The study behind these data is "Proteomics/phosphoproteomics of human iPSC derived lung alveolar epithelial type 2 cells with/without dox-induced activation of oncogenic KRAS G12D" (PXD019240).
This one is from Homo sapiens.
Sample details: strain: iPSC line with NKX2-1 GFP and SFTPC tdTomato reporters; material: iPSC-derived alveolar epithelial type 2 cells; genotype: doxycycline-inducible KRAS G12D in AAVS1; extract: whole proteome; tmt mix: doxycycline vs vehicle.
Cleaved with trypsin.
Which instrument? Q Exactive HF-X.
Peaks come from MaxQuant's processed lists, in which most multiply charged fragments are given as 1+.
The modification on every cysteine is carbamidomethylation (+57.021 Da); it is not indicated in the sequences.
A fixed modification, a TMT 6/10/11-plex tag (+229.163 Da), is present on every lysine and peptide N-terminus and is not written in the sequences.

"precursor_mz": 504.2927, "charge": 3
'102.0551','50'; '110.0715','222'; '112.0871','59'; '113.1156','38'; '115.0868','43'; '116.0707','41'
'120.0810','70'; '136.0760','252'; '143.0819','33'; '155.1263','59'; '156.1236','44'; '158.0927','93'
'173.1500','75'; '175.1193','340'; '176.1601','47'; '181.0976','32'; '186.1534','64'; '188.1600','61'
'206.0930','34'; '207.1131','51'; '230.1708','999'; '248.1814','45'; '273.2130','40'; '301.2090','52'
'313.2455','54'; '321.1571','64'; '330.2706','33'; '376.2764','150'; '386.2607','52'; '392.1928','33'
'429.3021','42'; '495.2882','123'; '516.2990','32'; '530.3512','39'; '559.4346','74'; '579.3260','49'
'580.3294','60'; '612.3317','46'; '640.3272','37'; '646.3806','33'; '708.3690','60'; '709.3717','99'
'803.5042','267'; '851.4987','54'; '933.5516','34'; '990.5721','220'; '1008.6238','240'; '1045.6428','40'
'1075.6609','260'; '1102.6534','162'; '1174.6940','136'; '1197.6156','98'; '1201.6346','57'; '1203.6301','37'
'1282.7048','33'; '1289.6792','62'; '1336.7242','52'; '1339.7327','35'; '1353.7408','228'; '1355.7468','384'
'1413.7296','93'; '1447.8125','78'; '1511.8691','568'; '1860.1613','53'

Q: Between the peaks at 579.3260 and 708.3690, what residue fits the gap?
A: The residue mass of glutamate (E) is 129.0426, which matches the gap of 129.0430.

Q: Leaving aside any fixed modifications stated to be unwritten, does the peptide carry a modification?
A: None.

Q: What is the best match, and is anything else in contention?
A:
1) KTDEGIAYR [99%]

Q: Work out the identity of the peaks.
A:
mz,ion
175.12,y(1)
579.33,y(5)
708.37,y(6)
803.50,b(3)
495.29,b(5)²⁺
1102.65,b(6)
158.09,y(1)-NH3
321.16,y(2)-NH3
392.19,y(3)-NH3
559.43,a(1)
102.06,imm E
112.09,imm R-NH3
136.08,imm Y
230.17,whole tag

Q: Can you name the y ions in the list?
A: y1, y5 and y6.